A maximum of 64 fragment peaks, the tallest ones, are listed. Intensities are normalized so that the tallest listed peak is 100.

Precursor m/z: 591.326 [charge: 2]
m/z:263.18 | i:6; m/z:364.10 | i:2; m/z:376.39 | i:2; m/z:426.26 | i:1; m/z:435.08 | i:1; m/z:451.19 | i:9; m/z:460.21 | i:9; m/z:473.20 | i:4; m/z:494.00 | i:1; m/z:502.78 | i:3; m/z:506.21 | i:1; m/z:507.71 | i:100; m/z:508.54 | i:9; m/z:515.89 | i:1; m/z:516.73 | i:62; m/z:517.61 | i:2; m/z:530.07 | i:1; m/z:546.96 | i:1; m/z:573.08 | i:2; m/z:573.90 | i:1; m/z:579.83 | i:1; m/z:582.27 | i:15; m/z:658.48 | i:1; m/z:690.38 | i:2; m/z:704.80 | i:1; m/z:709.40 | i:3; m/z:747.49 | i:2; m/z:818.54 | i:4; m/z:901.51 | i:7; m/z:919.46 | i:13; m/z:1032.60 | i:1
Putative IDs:
1. [TMT6plex]-LEGAFATIM | 90%
Mods: a TMT 6/10/11-plex tag on the N-terminus; Explained intensity: 12%; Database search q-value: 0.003; Observed mass: 1180.637 Da; Specificity: one end was not made by the enzyme; Order taken from the database: L1-F5
Assigned peaks: 263.18: y2, 747.49: b5, 818.54: b6, 901.51: b7-H2O, 919.46: b7, 1032.60: b8

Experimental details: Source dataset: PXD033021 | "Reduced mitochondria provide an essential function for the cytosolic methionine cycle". The sample is from Paratrimastix pyriformis. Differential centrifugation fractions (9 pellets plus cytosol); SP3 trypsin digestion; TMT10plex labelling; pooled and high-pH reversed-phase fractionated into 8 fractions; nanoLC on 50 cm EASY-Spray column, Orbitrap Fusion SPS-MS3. The sample: material: cells; tmt channels: differential centrifugation subcellular fractions (LOPIT). For digestion, trypsin was used. The measurements used Orbitrap Fusion as the mass spectrometer and CID for fragmentation. Fragments were measured at unit resolution, so match them within 0.5 m/z.